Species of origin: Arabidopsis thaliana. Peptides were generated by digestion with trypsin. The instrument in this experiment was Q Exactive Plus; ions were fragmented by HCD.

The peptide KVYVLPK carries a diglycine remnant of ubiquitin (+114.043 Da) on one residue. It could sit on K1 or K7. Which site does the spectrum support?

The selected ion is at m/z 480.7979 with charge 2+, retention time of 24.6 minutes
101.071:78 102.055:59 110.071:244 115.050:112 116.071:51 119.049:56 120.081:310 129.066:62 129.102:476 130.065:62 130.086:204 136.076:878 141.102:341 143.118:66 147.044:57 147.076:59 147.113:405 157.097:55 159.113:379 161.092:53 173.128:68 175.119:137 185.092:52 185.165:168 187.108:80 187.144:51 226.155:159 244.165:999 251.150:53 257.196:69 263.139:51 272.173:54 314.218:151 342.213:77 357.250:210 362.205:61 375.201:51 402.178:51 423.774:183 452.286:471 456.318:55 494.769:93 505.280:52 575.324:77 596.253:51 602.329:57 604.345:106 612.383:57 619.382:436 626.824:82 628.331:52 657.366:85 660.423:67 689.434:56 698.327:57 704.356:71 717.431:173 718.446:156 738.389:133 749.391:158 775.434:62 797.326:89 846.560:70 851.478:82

The modification is on K1: K[GG]VYVLPK. Supporting ion data: y1 at 147.113, y2 at 244.165 and y5 at 619.382. Fit: K1, not K7.

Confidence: 0.99
Annotation:
m/z 129.10: y1-H2O
m/z 130.09: y1-NH3
m/z 136.08: imm. Y
m/z 147.11: y1
m/z 226.16: y2-H2O
m/z 244.17: y2
m/z 263.14: internal VY
m/z 314.22: a2
m/z 342.21: b2
m/z 357.25: y3
m/z 362.21: internal VYV
m/z 456.32: y4
m/z 505.28: b3
m/z 604.35: b4
m/z 619.38: y5
m/z 689.43: a5
m/z 717.43: b5
m/z 718.45: y6